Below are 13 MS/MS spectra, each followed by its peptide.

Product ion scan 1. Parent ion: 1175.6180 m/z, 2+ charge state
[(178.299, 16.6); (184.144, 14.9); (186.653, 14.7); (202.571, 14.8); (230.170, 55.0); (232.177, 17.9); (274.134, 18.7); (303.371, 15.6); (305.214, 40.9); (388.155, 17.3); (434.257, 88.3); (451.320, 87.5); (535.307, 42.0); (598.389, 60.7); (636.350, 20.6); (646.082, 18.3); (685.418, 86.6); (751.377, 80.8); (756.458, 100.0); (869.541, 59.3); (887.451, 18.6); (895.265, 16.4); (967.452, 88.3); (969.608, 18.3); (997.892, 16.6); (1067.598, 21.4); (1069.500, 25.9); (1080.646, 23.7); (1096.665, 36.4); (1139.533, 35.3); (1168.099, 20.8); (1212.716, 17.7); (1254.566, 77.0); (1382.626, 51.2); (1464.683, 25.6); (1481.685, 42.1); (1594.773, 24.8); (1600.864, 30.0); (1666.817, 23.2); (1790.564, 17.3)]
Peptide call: [+304.2071]-ETTDTDTADQVIASFK[+304.2071], secure
Monoisotopic mass: 2349.2197 Da | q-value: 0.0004 | Species: Mus musculus | Residues the ladder does not order: T5-D6, T7-A8
Labelled peaks: 756.46 -> y4, 967.45 -> b6, 434.26 -> b1, 451.32 -> y1, 685.42 -> y3, 751.38 -> b4, 1254.57 -> b9, 598.39 -> y2, 869.54 -> y5, 1382.63 -> b10, 1481.69 -> b11, 535.31 -> b2, 305.21 -> cleaved tag, 1096.67 -> y7, 1139.53 -> b8, 1594.77 -> b12, 636.35 -> b3

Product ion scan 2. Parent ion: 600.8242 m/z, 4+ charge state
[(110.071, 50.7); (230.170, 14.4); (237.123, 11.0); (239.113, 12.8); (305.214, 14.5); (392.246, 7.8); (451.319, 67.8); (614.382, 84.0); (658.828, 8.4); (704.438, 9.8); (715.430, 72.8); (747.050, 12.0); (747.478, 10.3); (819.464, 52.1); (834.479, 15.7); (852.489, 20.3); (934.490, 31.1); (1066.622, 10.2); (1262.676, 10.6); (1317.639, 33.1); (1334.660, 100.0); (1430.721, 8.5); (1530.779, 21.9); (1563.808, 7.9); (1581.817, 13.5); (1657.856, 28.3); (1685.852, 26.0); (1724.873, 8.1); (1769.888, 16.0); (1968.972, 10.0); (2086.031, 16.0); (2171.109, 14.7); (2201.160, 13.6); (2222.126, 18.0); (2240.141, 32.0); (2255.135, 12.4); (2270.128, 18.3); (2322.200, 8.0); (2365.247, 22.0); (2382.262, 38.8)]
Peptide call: [+304.2071]-SVGRDDREDITHTYK[+304.2071], secure
Monoisotopic mass: 2399.2690 Da | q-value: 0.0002 | Species: Mus musculus | Residues the ladder does not order: V2-R4, R7-D9, I10-T11
Labelled peaks: 1334.66 -> b9, 614.38 -> y2, 715.43 -> y3, 451.32 -> y1, 819.46 -> b5, 110.07 -> imm H, 1317.64 -> b9-NH3, 934.49 -> b6, 1657.86 -> a12, 1685.85 -> b12, 1530.78 -> b11-H2O, 852.49 -> y4, 834.48 -> y4-H2O, 305.21 -> cleaved tag, 1581.82 -> y10, 239.11 -> int(TH), 1066.62 -> y6, 704.44 -> b4, 1430.72 -> b10-NH3, 658.83 -> b9-H2O++, 1563.81 -> y10-H2O, 392.25 -> b1

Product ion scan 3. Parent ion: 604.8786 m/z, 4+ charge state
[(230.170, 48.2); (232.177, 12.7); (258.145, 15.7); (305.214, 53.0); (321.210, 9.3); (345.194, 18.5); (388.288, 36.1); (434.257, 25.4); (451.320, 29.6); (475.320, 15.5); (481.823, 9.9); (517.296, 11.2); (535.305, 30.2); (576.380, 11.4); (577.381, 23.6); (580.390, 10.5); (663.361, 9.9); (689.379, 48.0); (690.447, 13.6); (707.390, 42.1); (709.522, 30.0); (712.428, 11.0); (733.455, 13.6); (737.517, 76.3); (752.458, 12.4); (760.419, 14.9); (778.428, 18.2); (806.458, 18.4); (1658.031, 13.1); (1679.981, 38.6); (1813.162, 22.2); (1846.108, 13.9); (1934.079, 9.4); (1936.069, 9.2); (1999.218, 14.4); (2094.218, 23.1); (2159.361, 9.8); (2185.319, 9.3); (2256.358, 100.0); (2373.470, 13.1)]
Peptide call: [+304.2071]-K[+304.2071]PTTEEK[+304.2071]K[+304.2071]PAA, probable
Monoisotopic mass: 2415.4843 Da | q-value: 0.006 | Species: Mus musculus | Residues the ladder does not order: P2-K7, P9-A11
Labelled peaks: 737.52 -> b1, 305.21 -> cleaved tag, 1679.98 -> y10, 709.52 -> a1, 258.15 -> y3, 690.45 -> y4, 2159.36 -> b8

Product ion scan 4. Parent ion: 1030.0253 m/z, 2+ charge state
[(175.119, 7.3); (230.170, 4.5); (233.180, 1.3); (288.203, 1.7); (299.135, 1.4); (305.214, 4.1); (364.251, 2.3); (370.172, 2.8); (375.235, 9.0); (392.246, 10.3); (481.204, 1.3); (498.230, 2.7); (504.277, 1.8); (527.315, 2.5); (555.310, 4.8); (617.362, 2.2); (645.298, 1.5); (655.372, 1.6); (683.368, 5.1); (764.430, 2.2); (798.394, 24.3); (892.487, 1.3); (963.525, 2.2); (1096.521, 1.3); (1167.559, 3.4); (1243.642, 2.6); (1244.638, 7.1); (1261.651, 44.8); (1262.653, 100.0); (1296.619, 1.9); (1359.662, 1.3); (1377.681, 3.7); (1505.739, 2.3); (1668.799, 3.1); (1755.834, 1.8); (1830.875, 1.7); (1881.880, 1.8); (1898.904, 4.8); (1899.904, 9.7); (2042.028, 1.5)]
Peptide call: [+304.2071]-SYQDPSNAQFLESIR, secure
Monoisotopic mass: 2058.0343 Da | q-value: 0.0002 | Species: Mus musculus | Residues the ladder does not order: P5-N7
Labelled peaks: 1261.65 -> y11, 798.39 -> b4, 392.25 -> b1, 375.24 -> y3, 175.12 -> y1, 683.37 -> b3, 555.31 -> b2, 305.21 -> cleaved tag, 1167.56 -> b8, 370.17 -> int(PSNA), 498.23 -> int(PSNAQ), 1243.64 -> y11-H2O, 527.32 -> a2, 364.25 -> a1, 963.53 -> y8, 764.43 -> y6, 617.36 -> y5, 504.28 -> y4, 288.20 -> y2, 655.37 -> a3, 645.30 -> int(PSNAQF), 299.14 -> int(PSN), 892.49 -> y7, 1096.52 -> b7, 1359.66 -> y12-NH3

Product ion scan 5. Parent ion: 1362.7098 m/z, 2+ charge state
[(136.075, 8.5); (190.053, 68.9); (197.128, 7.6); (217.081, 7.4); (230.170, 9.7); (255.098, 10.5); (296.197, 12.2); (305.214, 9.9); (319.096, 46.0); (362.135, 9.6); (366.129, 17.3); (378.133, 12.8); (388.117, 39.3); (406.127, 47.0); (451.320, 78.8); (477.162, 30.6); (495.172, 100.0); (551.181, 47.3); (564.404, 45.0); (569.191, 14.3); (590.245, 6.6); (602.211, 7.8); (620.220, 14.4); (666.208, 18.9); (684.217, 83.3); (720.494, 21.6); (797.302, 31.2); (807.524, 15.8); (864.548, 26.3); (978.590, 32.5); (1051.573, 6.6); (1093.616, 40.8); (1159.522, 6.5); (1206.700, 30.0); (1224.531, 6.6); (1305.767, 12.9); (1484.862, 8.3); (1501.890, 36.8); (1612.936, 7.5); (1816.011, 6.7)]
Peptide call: [+42.0106]-M[+15.9949]ESYDIIANQPVVIDNGSGVIK[+304.2071], secure
Monoisotopic mass: 2723.4012 Da | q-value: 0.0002 | Species: Mus musculus | Residues the ladder does not order: I7-Q10, P11-V12, G19-V20
Labelled peaks: 495.17 -> int(ESYD), 684.22 -> b5, 451.32 -> y1, 190.05 -> b1, 551.18 -> b4-H2O, 406.13 -> b3, 319.10 -> b2, 564.40 -> y2, 1093.62 -> y8, 388.12 -> b3-H2O, 1501.89 -> y12, 978.59 -> y7, 797.30 -> b6, 1206.70 -> y9, 864.55 -> y6, 720.49 -> y4, 666.21 -> b5-H2O, 366.13 -> int(SYD), 807.52 -> y5, 620.22 -> b5-CH4SO, 569.19 -> b4, 1305.77 -> y10, 378.13 -> a3, 296.20 -> int(PVV), 255.10 -> b2-CH4SO, 305.21 -> cleaved tag, 136.08 -> imm Y, 1484.86 -> y12-NH3, 197.13 -> int(PV), 217.08 -> int(ES), 1159.52 -> b10-CH4SO

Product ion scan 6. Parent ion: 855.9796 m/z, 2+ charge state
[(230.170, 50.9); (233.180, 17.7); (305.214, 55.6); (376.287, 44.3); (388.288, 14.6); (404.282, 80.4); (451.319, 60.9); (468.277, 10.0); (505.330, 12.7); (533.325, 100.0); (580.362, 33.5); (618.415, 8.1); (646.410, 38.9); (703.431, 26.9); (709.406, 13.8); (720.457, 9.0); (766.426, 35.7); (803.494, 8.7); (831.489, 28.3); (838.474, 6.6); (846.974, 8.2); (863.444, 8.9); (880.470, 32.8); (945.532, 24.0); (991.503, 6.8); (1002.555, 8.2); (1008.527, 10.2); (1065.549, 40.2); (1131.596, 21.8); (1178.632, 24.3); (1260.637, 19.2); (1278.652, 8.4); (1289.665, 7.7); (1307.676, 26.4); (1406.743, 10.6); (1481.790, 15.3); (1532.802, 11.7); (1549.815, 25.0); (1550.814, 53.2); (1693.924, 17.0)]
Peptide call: [+304.2071]-VELGQNGEEK[+304.2071], secure
Monoisotopic mass: 1709.9445 Da | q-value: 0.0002 | Species: Mus musculus | Residues the ladder does not order: none
Labelled peaks: 533.33 -> b2, 404.28 -> b1, 451.32 -> y1, 305.21 -> cleaved tag, 376.29 -> a1, 1065.55 -> y7, 646.41 -> b3, 766.43 -> y4, 580.36 -> y2, 880.47 -> y5, 831.49 -> b5, 703.43 -> b4, 1307.68 -> y9, 1178.63 -> y8, 945.53 -> b6, 1131.60 -> b8, 1260.64 -> b9, 709.41 -> y3, 505.33 -> a2, 1008.53 -> y6, 863.44 -> y5-NH3, 803.49 -> a5, 1002.56 -> b7, 846.97 -> p-H2O++, 618.42 -> a3, 1289.67 -> y9-H2O, 991.50 -> y6-NH3

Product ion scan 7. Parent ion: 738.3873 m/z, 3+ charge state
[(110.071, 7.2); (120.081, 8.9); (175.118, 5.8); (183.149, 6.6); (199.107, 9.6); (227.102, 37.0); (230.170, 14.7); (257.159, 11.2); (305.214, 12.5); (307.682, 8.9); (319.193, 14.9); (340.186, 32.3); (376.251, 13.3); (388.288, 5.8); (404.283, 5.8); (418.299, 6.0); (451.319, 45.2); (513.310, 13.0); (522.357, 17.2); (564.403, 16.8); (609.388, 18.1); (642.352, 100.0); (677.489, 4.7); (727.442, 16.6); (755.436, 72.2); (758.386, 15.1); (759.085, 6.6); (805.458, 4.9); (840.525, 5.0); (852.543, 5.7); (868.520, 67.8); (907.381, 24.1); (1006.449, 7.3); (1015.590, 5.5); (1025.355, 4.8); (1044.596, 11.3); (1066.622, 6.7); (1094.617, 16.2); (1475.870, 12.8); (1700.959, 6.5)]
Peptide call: [+304.2071]-AHEILPELVC[+45.9877]C[+45.9877]SAK[+304.2071], probable
Labelled peaks: 642.35 -> b3, 755.44 -> b4, 868.52 -> b5, 451.32 -> y1, 227.10 -> int(PE), 340.19 -> int(LPE), 907.38 -> y5, 609.39 -> y3, 522.36 -> y2, 727.44 -> a4, 1094.62 -> b7, 758.39 -> y4, 376.25 -> b1, 513.31 -> b2, 305.21 -> cleaved tag, 257.16 -> b2++, 199.11 -> int(PE-CO), 1006.45 -> y6, 110.07 -> imm H, 1066.62 -> a7, 840.53 -> a5

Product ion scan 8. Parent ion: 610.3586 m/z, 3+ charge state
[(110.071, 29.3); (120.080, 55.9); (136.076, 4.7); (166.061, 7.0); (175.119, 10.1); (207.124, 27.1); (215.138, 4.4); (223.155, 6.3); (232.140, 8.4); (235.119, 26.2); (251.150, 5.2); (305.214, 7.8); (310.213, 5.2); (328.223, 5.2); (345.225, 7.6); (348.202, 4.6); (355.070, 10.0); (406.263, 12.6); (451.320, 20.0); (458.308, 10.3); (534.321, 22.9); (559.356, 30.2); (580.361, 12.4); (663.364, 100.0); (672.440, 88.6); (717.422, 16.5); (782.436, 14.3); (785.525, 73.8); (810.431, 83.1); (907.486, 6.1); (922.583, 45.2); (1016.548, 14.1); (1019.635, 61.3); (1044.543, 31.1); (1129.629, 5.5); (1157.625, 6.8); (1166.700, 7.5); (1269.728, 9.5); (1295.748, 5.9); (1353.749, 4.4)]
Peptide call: [+304.2071]-TQEFPHILTLIGR, secure
Monoisotopic mass: 1828.0532 Da | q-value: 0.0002 | Species: Mus musculus | Residues the ladder does not order: none
Labelled peaks: 663.36 -> b3, 672.44 -> y6, 810.43 -> b4, 785.53 -> y7, 1019.64 -> y9, 120.08 -> imm F, 922.58 -> y8, 1044.54 -> b6, 559.36 -> y5, 110.07 -> imm H, 207.12 -> int(PH-CO), 235.12 -> int(PH), 534.32 -> b2, 782.44 -> a4, 1016.55 -> a6, 406.26 -> b1, 458.31 -> y4, 175.12 -> y1, 232.14 -> y2, 305.21 -> cleaved tag, 345.23 -> y3, 1166.70 -> y10, 1157.63 -> b7, 223.16 -> int(HI-CO), 907.49 -> b5, 1295.75 -> y11, 1129.63 -> a7, 310.21 -> int(ILT-H2O), 328.22 -> int(ILT), 251.15 -> int(HI), 348.20 -> int(PHI), 1353.75 -> b9-H2O, 215.14 -> int(LT)

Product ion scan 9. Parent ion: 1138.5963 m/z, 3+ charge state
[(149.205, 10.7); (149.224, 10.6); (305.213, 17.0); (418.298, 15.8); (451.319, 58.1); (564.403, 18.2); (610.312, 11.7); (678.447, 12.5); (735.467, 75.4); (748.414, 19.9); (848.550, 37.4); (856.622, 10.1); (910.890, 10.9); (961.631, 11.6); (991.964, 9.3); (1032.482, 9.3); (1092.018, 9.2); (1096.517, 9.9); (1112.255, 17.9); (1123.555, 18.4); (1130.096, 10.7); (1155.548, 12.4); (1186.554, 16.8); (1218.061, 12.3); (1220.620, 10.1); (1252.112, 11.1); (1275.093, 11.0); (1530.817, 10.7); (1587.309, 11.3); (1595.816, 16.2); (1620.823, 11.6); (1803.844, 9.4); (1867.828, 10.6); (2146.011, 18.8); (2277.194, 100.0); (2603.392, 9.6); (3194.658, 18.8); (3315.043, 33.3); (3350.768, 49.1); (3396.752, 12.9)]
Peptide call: [+304.2071]-ITNDAREDEM[+15.9949]EENLTQVGSILGNLK[+304.2071], probable
Monoisotopic mass: 3412.7641 Da | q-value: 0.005 | Species: Mus musculus | Residues the ladder does not order: T2-D4, A5-D8, E9-N13, L14-S19
Labelled peaks: 735.47 -> y4, 451.32 -> y1, 848.55 -> y5, 748.41 -> b4, 2146.01 -> b16-CH4SO, 564.40 -> y2, 305.21 -> cleaved tag, 418.30 -> b1, 678.45 -> y3, 1218.06 -> b19-H2O++, 610.31 -> b8++, 961.63 -> y6, 1275.09 -> b20-NH3++, 1867.83 -> b13, 1032.48 -> b15-H2O++

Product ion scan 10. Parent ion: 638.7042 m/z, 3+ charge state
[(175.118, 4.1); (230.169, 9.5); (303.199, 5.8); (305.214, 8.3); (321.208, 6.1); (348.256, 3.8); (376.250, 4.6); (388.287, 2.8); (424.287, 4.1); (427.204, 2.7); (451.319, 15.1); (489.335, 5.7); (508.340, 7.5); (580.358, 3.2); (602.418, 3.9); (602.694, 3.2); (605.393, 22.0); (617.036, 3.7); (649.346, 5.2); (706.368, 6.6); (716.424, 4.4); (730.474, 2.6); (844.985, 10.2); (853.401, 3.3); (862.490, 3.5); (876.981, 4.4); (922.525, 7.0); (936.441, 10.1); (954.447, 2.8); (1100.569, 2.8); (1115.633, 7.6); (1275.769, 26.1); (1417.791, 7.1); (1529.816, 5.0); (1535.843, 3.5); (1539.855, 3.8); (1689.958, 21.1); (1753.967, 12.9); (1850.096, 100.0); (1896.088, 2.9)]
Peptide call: [+304.2071]-AILQATM[+15.9949]REEK[+304.2071], probable
Monoisotopic mass: 1913.0901 Da | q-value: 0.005 | Species: Mus musculus | Residues the ladder does not order: A5-E9
Labelled peaks: 451.32 -> y1, 305.21 -> cleaved tag, 489.34 -> b2, 376.25 -> b1, 602.42 -> b3, 348.26 -> a1, 580.36 -> y2, 730.47 -> b4

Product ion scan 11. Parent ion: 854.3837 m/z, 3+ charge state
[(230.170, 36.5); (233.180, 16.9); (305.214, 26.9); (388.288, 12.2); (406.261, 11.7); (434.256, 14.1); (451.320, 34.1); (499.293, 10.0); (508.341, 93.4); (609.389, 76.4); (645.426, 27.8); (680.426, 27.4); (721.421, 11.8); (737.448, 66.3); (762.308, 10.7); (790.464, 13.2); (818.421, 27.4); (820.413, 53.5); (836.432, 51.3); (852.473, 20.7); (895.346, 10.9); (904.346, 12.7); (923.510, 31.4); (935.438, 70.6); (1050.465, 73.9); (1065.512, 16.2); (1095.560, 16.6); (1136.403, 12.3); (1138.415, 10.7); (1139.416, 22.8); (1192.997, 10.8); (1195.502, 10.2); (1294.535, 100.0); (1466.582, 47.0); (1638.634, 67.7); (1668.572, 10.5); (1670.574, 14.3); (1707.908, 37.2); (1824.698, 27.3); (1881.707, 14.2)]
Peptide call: [+304.2071]-ERDDDDEDGDGDADGATGK[+304.2071], secure
Monoisotopic mass: 2560.1294 Da | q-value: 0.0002 | Species: Mus musculus | Residues the ladder does not order: R2-D4, E7-D8, G9-D10
Labelled peaks: 1294.54 -> b8, 508.34 -> y2, 609.39 -> y3, 1050.47 -> b6, 935.44 -> b5, 1638.63 -> b12, 737.45 -> y5, 820.41 -> b4, 1466.58 -> b10, 451.32 -> y1, 923.51 -> y7, 680.43 -> y4, 1824.70 -> b14, 305.21 -> cleaved tag, 852.47 -> y6, 1095.56 -> y9, 1881.71 -> b15, 434.26 -> b1, 904.35 -> b14-NH3++, 406.26 -> a1, 762.31 -> b11++

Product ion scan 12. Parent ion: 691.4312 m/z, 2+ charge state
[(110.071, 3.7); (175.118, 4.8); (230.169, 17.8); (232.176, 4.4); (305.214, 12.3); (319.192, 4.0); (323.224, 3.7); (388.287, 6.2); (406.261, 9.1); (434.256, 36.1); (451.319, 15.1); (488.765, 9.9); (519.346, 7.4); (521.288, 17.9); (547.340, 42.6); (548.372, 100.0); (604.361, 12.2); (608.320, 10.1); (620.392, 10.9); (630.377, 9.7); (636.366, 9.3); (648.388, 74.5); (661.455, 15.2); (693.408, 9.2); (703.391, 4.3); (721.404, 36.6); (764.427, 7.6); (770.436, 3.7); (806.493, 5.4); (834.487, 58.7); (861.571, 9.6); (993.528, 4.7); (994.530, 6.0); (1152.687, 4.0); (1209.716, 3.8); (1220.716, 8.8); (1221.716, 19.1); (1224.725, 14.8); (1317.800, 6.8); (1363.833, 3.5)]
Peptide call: [+304.2071]-TDSLLPK[+304.2071], secure
Monoisotopic mass: 1380.8474 Da | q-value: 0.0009 | Species: Mus musculus | Residues the ladder does not order: none
Labelled peaks: 548.37 -> y2, 834.49 -> b5, 721.40 -> b4, 521.29 -> b2, 661.46 -> y3, 451.32 -> y1, 305.21 -> cleaved tag, 608.32 -> b3, 861.57 -> y5, 693.41 -> a4, 406.26 -> b1, 806.49 -> a5, 703.39 -> b4-H2O

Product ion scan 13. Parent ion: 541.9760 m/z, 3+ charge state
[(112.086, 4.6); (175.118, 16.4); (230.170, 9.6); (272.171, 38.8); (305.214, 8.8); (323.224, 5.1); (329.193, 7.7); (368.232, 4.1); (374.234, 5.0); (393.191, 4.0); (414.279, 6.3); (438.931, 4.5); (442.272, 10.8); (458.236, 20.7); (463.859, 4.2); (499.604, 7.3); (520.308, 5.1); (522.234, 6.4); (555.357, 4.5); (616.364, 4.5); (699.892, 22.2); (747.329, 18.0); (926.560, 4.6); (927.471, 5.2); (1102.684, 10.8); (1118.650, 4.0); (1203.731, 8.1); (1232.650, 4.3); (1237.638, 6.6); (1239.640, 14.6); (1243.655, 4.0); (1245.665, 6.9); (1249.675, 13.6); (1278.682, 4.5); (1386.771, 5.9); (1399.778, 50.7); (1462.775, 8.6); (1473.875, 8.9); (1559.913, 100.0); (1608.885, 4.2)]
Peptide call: [+304.2071]-HLK[+304.2071]DEM[+15.9949]AR, probable
Monoisotopic mass: 1622.9060 Da | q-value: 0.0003 | Species: Mus musculus | Residues the ladder does not order: K3-D4, M6-A7
Labelled peaks: 458.24 -> y4-CH4SO, 175.12 -> y1, 442.27 -> b1, 1102.68 -> b4, 305.21 -> cleaved tag, 329.19 -> y3-CH4SO, 522.23 -> y4, 414.28 -> a1, 112.09 -> imm R-NH3, 616.36 -> b5++, 555.36 -> b2, 393.19 -> y3, 1118.65 -> y7-CH4SO

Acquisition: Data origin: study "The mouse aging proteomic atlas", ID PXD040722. Biological source: Mus musculus. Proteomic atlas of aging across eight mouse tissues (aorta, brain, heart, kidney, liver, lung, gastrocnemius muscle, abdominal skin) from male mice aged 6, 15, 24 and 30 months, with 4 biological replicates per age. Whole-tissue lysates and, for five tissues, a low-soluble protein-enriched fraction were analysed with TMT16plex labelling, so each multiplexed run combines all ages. Digestion: trypsin. Recorded on Orbitrap Fusion Lumos.